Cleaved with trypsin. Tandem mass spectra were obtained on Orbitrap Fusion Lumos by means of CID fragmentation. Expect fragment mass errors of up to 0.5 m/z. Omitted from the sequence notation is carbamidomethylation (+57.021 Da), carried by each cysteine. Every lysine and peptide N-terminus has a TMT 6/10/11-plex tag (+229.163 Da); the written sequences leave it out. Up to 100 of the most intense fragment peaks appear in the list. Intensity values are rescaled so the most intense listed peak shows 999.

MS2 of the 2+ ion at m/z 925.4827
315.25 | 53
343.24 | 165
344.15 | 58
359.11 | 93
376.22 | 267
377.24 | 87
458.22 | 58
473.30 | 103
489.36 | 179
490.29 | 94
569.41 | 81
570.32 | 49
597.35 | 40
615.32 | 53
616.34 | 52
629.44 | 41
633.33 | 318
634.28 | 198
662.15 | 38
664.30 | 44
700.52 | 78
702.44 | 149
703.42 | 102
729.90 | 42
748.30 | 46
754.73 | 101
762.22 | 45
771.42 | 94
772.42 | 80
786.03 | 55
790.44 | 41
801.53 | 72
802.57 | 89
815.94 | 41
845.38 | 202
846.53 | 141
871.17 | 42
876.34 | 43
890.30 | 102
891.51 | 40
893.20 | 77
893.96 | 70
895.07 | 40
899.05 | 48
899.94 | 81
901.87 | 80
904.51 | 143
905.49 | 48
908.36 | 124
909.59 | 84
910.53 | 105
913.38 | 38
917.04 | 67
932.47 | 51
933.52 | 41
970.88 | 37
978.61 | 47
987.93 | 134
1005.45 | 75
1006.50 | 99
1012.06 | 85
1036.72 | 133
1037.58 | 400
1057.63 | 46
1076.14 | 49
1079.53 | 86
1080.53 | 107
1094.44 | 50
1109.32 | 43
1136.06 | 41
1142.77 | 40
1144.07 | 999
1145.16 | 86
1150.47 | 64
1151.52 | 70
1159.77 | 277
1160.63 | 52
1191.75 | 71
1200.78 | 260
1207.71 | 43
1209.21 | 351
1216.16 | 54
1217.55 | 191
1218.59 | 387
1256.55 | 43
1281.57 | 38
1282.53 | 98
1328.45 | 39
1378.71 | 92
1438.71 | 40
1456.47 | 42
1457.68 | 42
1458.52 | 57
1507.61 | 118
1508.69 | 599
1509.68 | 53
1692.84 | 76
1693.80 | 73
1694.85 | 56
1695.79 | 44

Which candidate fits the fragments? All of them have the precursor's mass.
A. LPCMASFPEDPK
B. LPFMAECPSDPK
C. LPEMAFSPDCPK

LPEMAFSPDCPK (C). Looking at matched b and y ions, we get 7 for A, 7 for B and 17 for C.

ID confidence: 99%
Interpreted peaks: {"315.25": "a1", "343.24": "b1", "359.11": "y1-17", "376.22": "y1", "377.24": "y1 M+1", "473.30": "y2", "569.41": "b3", "615.32": "y3-18", "633.33": "y3", "748.30": "y4", "771.42": "b5", "845.38": "y5", "846.53": "y5 M+1", "932.47": "y6", "1005.45": "b7", "1079.53": "y7", "1150.47": "y8", "1217.55": "b9", "1281.57": "y9", "1507.61": "y11"}